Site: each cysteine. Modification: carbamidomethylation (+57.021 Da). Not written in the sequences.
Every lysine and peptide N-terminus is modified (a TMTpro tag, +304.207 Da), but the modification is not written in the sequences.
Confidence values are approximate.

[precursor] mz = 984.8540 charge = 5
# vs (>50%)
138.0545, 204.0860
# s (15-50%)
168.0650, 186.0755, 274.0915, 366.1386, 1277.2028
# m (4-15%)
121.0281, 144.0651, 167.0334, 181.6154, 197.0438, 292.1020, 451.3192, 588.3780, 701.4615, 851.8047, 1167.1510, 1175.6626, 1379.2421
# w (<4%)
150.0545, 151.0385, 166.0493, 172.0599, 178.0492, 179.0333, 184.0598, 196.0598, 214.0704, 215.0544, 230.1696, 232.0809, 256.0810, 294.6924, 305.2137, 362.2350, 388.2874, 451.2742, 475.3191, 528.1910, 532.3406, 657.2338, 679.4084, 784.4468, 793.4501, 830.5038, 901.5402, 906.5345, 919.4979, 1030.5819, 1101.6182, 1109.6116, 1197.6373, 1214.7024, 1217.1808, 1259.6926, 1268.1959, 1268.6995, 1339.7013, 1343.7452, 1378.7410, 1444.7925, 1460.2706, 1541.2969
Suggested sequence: GLGFN(HexNAc5Hex6NeuAc2)LTELAEAEIHK (prob. 90%)
Formula: C192[13C]14H333N29[15N]4O102 | Precursor error: +2.0 ppm | Share of listed intensity explained: 85% | Cleavages seen: 15 of 15 | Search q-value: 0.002 | Source protein: Alpha-1-antiproteinase (SERPINA1, P34955) | Species: Bos taurus | Order not shown by the fragments: none
Fragment matches: HexNAc fragment at 138.05; HexNAc at 204.09; HexNAc-2H2O at 168.07; HexHexNAc at 366.14; NeuAc-H2O at 274.09; HexNAc-H2O at 186.08; Y1 2+ at 1277.20; y2 at 588.38; y1 at 451.32; NeuAc at 292.10; Y1 3+ at 851.80; HexNAc fragment at 144.07; Y0 2+ at 1175.66; Y2 2+ iso1 at 1379.24; y3 at 701.46; y2 2+ at 294.69; y7 at 1101.62; y5 at 901.54; y6 at 1030.58; y4 at 830.50; Y2 3+ at 919.50; b2 at 475.32; Y2 2+ at 1378.74; y8 at 1214.70; b4 at 679.41; b5 at 793.45; intact tag at 305.21; b3 at 532.34; b6 at 906.53; b1 at 362.24; y5 2+ at 451.27; HexHexNAcNeuAc at 657.23; y9 at 1343.75; y10 at 1444.79; Hex2HexNAc at 528.19

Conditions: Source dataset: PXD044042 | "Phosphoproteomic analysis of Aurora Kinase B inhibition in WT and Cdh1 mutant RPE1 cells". Source organism: Homo sapiens. The study asks how inhibition of Aurora kinase B with barasertib changes protein phosphorylation in wild-type and Cdh1 mutant RPE1 cells. Conditions were multiplexed with TMT16 labelling, and phosphopeptides were enriched and analysed; both runs hold the pooled labelled mix. Protein digestion was performed with trypsin. These are HCD spectra acquired on Orbitrap Eclipse.